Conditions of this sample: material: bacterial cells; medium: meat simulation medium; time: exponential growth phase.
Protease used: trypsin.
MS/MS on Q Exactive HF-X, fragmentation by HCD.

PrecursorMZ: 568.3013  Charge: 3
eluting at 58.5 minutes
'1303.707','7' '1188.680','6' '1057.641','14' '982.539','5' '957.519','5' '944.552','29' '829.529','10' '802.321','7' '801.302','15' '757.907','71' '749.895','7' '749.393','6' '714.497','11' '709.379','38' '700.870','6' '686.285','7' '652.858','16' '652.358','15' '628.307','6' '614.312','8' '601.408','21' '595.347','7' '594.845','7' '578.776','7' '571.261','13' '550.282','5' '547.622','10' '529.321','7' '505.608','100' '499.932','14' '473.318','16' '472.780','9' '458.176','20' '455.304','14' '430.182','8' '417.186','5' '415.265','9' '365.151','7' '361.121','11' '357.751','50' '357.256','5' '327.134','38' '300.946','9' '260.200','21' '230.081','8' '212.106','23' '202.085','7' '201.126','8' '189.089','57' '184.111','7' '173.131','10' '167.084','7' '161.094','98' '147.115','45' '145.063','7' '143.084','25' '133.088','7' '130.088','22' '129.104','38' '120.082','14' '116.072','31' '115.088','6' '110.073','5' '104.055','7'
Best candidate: TSPNDMIDDIKNVLK [99%]
Mods: none | Theoretical neutral mass: 1701.8607 Da | Precursor mass error: +12.5 ppm | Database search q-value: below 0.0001 | Protein match: Glutathione peroxidase (C122C_1780, A0A9Q3SZB2) | Taxon: Leuconostoc gasicomitatum | Observed mass: 1701.882 Da
Fragment assignments: 147.115 [y1], 260.200 [y2], 473.318 [y4], 601.408 [y5], 714.497 [y6], 357.751 [y6++], 829.529 [y7], 415.265 [y7++], 944.552 [y8], 472.780 [y8++], 1057.641 [y9], 529.321 [y9++], 1188.680 [y10], 594.845 [y10++], 1303.707 [y11], 652.358 [y11++], 709.379 [y12++], 757.907 [y13++], 505.608 [y13+++], 189.089 [b2], 129.104 [y1-H2O], 130.088 [y1-NH3], 455.304 [y4-H2O], 700.870 [y12-NH3++], 749.393 [y13-NH3++], 161.094 [a2], 184.111 [internal PN-CO], 202.085 [internal ND-CO], 212.106 [internal PN], 230.081 [internal ND], 327.134 [internal PND], 361.121 [internal NDM], 458.176 [internal PNDM], 571.261 [internal PNDMI], 686.285 [internal PNDMID], 104.055 [imm(M)], 595.347 [y10++ 13C], 652.858 [y11++ 13C], 749.895 [y13-NH3++ 13C]